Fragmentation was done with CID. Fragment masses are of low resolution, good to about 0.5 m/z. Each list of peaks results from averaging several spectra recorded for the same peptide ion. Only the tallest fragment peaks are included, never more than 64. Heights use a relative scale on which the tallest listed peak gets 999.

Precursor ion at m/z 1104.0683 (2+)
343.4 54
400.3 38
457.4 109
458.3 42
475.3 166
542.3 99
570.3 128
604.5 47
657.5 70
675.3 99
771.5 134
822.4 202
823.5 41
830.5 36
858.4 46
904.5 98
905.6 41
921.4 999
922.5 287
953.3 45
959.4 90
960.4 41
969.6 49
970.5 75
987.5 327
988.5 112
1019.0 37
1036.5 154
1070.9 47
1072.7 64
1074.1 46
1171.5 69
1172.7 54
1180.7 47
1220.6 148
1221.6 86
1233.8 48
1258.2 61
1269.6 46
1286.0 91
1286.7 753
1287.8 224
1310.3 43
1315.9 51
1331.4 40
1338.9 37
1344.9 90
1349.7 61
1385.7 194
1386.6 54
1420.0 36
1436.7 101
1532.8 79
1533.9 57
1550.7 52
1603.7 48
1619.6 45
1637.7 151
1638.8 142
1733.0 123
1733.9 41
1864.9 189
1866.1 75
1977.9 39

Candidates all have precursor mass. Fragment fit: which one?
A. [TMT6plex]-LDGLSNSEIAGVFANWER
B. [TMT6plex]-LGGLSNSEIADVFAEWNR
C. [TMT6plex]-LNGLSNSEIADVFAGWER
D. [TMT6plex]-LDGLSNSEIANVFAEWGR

B
Series b and y, matched ions: 11 for A, 27 for B, 3 for C and 3 for D.

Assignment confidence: near certain, 99%
Annotation: b1 343.4, b2 400.3, b3 457.4, y3 475.3, a4 542.3, b4 570.3, y4 604.5, b5 657.5, y5 675.3, b6 771.5, y6 822.4, y6 isotope 823.5, a7 830.5, b7 858.4, y16^2 or y7-NH3 904.5, y7 921.4, y7 isotope 922.5, a8 959.4, b8-H2O 969.6, b8-NH3 970.5, b8 987.5, b8 isotope 988.5, y8 1036.5, a9 1072.7, b10 1171.5, b10 isotope 1172.7, y10 1220.6, y10 isotope 1221.6, b11-NH3 1269.6, b11 1286.7, b11 isotope 1287.8, y11 1349.7, b12 1385.7, b12 isotope 1386.6, y12 1436.7, y13 1550.7, y14 1637.7, y14 isotope 1638.8, b15 1733.0, y17 1864.9, y17 isotope 1866.1